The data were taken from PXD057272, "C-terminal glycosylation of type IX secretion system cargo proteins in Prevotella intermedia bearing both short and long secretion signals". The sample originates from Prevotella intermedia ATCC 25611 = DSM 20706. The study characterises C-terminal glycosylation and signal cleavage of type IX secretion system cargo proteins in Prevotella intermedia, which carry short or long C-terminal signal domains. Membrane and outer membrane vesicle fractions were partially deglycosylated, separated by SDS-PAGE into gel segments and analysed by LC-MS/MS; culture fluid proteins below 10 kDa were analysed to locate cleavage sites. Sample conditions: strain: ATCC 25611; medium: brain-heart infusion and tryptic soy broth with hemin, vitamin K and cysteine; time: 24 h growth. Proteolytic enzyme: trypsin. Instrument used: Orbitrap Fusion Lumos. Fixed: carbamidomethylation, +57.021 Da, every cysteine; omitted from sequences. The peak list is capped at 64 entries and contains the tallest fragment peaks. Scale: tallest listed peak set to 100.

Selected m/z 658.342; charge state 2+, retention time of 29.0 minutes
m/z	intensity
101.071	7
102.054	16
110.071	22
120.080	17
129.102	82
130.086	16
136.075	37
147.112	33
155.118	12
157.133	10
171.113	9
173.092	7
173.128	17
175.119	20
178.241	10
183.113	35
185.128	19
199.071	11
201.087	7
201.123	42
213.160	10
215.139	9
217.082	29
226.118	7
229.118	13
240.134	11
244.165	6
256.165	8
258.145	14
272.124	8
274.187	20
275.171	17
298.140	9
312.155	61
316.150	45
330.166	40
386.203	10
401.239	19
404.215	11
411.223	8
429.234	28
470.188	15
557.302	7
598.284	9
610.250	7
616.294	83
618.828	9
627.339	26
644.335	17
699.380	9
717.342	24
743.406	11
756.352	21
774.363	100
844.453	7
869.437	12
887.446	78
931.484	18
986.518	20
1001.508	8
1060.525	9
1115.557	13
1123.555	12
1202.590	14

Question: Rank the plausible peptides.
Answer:
#1 ISEVLGTPDEQK (near certain)

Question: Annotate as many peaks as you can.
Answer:
101.071 imm(Q)
102.054 imm(E)
129.102 y1-H2O+
130.086 y1-NH3+
147.112 y1+
171.113 LG internal
173.128 a2+
183.113 b2-H2O+
199.071 SE-H2O internal
201.123 b2+
213.160 VL internal
217.082 SE internal
229.118 EV internal
258.145 y2-NH3+
275.171 y2+
298.140 SEV-H2O internal
312.155 b3-H2O+
316.150 SEV internal
330.166 b3+
386.203 y3-H2O+
401.239 a4+
404.215 y3+
411.223 b4-H2O+
429.234 b4+
470.188 PDEQ internal
598.284 y5-H2O+
616.294 y5+
717.342 y6+
756.352 y7-H2O+
774.363 y7+
869.437 y8-H2O+
887.446 y8+
986.518 y9+
1115.557 y10+
1202.590 y11+
Likely also present: LAAESTVSPADVR/2 at m/z 658.35, with y1+ 175.119, b2+ 185.128, b3+ 256.165, y2+ 274.187, y5+ 557.302, y6+ 644.335, y7+ 743.406, y8+ 844.453, y9+ 931.484, y10+ 1060.525